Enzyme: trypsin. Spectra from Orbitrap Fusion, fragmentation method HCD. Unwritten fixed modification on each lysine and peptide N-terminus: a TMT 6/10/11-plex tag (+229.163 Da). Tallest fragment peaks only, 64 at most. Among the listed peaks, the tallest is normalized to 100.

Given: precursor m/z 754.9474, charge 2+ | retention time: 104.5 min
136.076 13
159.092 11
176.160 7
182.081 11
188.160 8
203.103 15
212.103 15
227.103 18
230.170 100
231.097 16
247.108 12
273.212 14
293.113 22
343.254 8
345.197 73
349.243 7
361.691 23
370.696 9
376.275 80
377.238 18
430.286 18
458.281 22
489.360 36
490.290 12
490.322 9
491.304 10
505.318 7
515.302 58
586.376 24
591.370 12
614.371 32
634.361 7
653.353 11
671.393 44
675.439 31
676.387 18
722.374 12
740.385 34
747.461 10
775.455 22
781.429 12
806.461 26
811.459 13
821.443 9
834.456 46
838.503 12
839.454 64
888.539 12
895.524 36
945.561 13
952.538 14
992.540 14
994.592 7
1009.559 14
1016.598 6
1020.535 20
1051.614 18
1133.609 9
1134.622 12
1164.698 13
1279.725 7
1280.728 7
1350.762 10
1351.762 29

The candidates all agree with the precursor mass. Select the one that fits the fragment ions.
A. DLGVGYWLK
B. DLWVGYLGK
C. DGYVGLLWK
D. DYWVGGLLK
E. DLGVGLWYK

A (DLGVGYWLK). b and y ions matched in the spectrum: 16 for A, 6 for B, 6 for C, 6 for D and 12 for E.

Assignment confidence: 99%
Peak identities: immonium Y 136.076, immonium W 159.092, cleaved tag 230.170, b1 345.197, y1 376.275, a2 430.286, b2 458.281, y2 489.360, b3 515.302, a4 586.376, b4 614.371, b5 671.393, y3 675.439, a6 806.461, b6 834.456, y4 838.503, y5 895.524, a7 992.540, y6 994.592, b7 1020.535, y7 1051.614, b8 1133.609, b8+i 1134.622, y8 1164.698